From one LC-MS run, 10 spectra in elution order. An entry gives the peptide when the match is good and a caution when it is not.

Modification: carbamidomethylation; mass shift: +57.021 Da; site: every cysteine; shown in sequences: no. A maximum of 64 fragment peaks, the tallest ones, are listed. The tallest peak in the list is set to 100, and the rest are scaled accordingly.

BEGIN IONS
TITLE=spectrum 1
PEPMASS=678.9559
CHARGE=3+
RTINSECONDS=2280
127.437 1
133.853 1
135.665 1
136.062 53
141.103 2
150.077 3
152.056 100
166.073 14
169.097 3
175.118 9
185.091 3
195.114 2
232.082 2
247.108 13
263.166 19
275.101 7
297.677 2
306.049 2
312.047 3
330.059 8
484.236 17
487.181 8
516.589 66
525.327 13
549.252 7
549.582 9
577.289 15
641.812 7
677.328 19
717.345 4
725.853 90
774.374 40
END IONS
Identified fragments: y1 +R 175.118 | y4 +PPR 525.327 | y4++ 263.166 | b2 +[Gln->pyro-Glu]-QY 275.101 | b4 +DP 487.181 | y5-H3PO4++ 297.677 | y10-H3PO4++ 577.289 | y11-H3PO4++ 641.812 | y12-H3PO4++ 677.328 | y13-H3PO4++ 725.853 | y14-H3PO4++ 774.374 | a2 247.108 | internal PA-CO 141.103 | internal PA 169.097 | internal PP 195.114
Candidate: [Gln->pyro-Glu]-QYDPPAESQQSES[Phospho]PPRR
How sure: fairly high, 95%
Monoisotopic mass: 2033.8480 Da
Mass error: -1.1 ppm
Bond coverage: 4 of 16

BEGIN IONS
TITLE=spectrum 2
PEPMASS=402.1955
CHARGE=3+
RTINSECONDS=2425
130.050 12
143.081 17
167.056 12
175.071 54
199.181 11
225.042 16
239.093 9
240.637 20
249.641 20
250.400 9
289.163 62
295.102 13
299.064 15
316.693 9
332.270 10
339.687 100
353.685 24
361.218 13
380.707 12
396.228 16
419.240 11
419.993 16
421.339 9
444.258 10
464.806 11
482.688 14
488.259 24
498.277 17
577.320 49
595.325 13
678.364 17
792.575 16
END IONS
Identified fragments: y3 +VSR 361.218 | y4 +H 498.277 | y4++ 249.641 | y5 +P 595.325 | y4-H2O++ 240.637 | y5-H2O 577.320 | y5-H2O++ 289.163 | y6-H3PO4 678.364 | y6-H3PO4++ 339.687 | y7-H3PO4++ 396.228 | a2 175.071
Candidate: DSLIT[Phospho]PHVSR
How sure: fairly high, 85%
Monoisotopic mass: 1203.5649 Da
Mass error: -0.2 ppm
Bond coverage: 3 of 9

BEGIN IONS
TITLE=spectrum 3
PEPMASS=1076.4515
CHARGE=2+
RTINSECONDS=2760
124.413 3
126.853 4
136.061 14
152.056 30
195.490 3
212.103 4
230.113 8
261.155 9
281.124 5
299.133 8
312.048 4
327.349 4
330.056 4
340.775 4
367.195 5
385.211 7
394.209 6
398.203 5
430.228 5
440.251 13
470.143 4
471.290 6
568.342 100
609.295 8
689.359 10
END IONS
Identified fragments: y2 +NK 261.155 | y4 +PL 471.290 | y5 +P 568.342 | b2 +QT 230.113 | b4 +SI 430.228 | b2-H2O 212.103 | b3-H2O 299.133
Candidate: QTSIQS[Phospho]PSSYGNSS[Phospho]PPLNK
How sure: low, 40%
Alternative assignments: QTSIQS[Phospho]PSS[Phospho]YGNSSPPLNK [very low, 10%]; QTSIQS[Phospho]PSSYGNS[Phospho]SPPLNK [very low, 5%]; QTSIQSPSS[Phospho]YGNSS[Phospho]PPLNK [very low, 5%]
Localization is not certain.

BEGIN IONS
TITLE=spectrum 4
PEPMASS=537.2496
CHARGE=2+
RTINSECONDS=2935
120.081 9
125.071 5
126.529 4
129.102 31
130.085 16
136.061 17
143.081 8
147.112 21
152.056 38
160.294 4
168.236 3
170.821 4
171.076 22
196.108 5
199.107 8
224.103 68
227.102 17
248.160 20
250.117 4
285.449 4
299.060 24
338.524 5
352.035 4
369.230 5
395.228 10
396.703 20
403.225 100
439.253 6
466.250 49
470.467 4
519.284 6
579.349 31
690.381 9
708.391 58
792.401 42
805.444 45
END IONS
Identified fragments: y1 +K 147.112 | y2 +T 248.160 | y3 +F 395.228 | y5 +LA 579.349 | y6 +E 708.391 | y7 +P 805.444 | y7++ 403.225 | y1-H2O 129.102 | y1-NH3 130.085 | y6-H2O 690.381 | b2-H3PO4 171.076 | internal PE-CO 199.107 | internal PE 227.102 | F immonium 120.081
Candidate: ST[Phospho]PELAFTK
How sure: low, 50%
Alternative assignments: S[Phospho]TPELAFTK [low, 45%]
Localization is not certain.

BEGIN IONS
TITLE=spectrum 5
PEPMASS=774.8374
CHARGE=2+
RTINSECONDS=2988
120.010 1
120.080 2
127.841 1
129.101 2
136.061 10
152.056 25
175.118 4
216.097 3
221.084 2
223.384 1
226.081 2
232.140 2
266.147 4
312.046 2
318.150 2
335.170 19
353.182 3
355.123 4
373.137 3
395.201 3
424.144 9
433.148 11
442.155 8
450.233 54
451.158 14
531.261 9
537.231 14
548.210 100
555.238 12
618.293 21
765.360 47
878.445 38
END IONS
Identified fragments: y1 +R 175.118 | y2 +G 232.140 | y5 +GNQ 531.261 | y6 +S 618.293 | y7 +F 765.360 | y8 +I 878.445 | b4-H2O 373.137 | F immonium 120.080
Candidate: SSSES[Phospho]LIFSGNQGR
How sure: low, 40%
Alternative assignments: S[Phospho]SSESLIFSGNQGR [very low, 20%]; SSS[Phospho]ESLIFSGNQGR [very low, 20%]; SS[Phospho]SESLIFSGNQGR [very low, 10%]
Localization is not certain.

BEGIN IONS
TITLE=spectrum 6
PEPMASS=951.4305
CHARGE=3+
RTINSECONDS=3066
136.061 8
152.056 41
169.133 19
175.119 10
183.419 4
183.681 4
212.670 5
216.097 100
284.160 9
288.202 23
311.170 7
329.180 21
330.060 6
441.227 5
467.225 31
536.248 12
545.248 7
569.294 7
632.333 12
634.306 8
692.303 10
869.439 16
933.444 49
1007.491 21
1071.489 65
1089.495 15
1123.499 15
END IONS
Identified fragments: y1 +R 175.119 | y2 +L 288.202 | y5 +SQE 632.333 | y8 +PGM[Oxidation] 933.444 | y8++ 467.225 | y12++ 692.303 | b2 +SQ 216.097 | b3 +L 329.180 | y10-H3PO4 1089.495 | y10-H3PO4++ 545.248 | b3-H2O 311.170 | internal PVS 284.160 | internal PTLEQ 569.294
Candidate: SQLPTLEQDGGTQNPVSS[Phospho]PGM[Oxidation]SQELR
How sure: medium, 75%
Alternative assignments: SQLPTLEQDGGTQNPVS[Phospho]SPGM[Oxidation]SQELR [very low, 15%]
Localization is not certain.

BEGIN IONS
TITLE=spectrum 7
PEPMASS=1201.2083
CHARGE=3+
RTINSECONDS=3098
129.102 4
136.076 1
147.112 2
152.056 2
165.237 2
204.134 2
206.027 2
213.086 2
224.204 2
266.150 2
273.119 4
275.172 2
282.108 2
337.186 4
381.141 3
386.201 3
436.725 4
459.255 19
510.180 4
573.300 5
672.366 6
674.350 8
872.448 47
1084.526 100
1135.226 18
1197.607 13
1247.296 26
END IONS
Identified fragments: y1 +K 147.112 | y2 +G 204.134 | y3 +A 275.172 | y5 +PS 459.255 | y6 +N 573.300 | y7 +T 674.350 | y9 +PT 872.448 | y9++ 436.725 | y11 +PD 1084.526 | y12 +L 1197.607 | y1-H2O 129.102 | internal PD 213.086 | Y immonium 136.076
Candidate: YTLENKEEGSLSDTEADAVS[Phospho]GQLPDPTTNPSAGK
How sure: very low, 30%
Alternative assignments: YTLENKEEGSLS[Phospho]DTEADAVSGQLPDPTTNPSAGK [very low, 20%]; YTLENKEEGS[Phospho]LSDTEADAVSGQLPDPTTNPSAGK [very low, 20%]; YT[Phospho]LENKEEGSLSDTEADAVSGQLPDPTTNPSAGK [very low, 10%]
Localization is not certain.

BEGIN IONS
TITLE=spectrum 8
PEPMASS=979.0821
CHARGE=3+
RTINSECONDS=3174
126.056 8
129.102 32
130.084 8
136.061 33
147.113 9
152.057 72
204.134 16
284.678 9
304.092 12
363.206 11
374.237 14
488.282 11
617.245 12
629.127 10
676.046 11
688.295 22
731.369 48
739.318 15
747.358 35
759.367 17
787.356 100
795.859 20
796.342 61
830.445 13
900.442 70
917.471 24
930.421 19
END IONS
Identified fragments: y1 +K 147.113 | y2 +G 204.134 | y4 +GL 374.237 | y5 +N 488.282 | y7 +NE 731.369 | y8 +V 830.445 | y9 +S 917.471 | b5 617.245 | b6 +A 688.295 | b7 +V 787.356 | b8 +L 900.442 | y1-H2O 129.102 | y1-NH3 130.084 | a7 759.367
Candidate: RTDEDAVLMDGMTES[Phospho]DTASVNENGLGK
How sure: low, 40%
Alternative assignments: RTDEDAVLMDGMTESDT[Phospho]ASVNENGLGK [very low, 25%]; RTDEDAVLMDGMT[Phospho]ESDTASVNENGLGK [very low, 25%]
Localization is not certain.

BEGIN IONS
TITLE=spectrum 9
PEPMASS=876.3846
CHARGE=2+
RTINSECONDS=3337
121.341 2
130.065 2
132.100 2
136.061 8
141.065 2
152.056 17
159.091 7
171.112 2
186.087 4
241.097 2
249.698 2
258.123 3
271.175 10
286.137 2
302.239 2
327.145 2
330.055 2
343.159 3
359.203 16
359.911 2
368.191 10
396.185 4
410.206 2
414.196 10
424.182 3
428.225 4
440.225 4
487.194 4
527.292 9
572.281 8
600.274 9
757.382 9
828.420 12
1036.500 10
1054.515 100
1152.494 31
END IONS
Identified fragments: y3 +PSR 359.203 | y10 1152.494 | b3 +AGG 186.087 | b5 +LD 414.196 | b6 +W 600.274 | y4-H3PO4 428.225 | y5-H3PO4 527.292 | y7-H3PO4 757.382 | y8-H3PO4 828.420 | y10-H3PO4 1054.515 | b5-H2O 396.185 | a6 572.281 | internal GL 171.112 | internal GLD 286.137 | internal GGLD 343.159 | W immonium 159.091
Candidate: AGGLDWPEATEVS[Phospho]PSR
How sure: high, 98%
Monoisotopic mass: 1750.7563 Da
Mass error: -1.0 ppm
Bond coverage: 4 of 15

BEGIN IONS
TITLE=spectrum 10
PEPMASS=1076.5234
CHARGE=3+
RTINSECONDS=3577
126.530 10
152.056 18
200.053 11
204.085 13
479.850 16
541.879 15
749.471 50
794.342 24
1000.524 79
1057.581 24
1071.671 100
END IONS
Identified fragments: y7 749.471 | y10 +PPK 1071.671 | b8 794.342
Candidate: TTGMSQSTELLPDAT[Phospho]DEEVAPPKPPLPGIR
How sure: very low, 15%
Alternative assignments: TTGMS[Phospho]QSTELLPDATDEEVAPPKPPLPGIR [very low, 10%]; TTGMSQS[Phospho]TELLPDATDEEVAPPKPPLPGIR [very low, 10%]; TT[Phospho]GMSQSTELLPDATDEEVAPPKPPLPGIR [very low, 5%]
Localization is not certain.

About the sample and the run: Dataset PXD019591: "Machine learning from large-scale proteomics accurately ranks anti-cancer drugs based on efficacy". Organism(s): Homo sapiens. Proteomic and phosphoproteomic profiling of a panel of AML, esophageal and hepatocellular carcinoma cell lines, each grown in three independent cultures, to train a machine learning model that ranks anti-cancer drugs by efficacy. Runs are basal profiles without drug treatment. Sample details: material: cancer cell line. Peptides were generated by digestion with trypsin. Instrument for these spectra: Q Exactive Plus.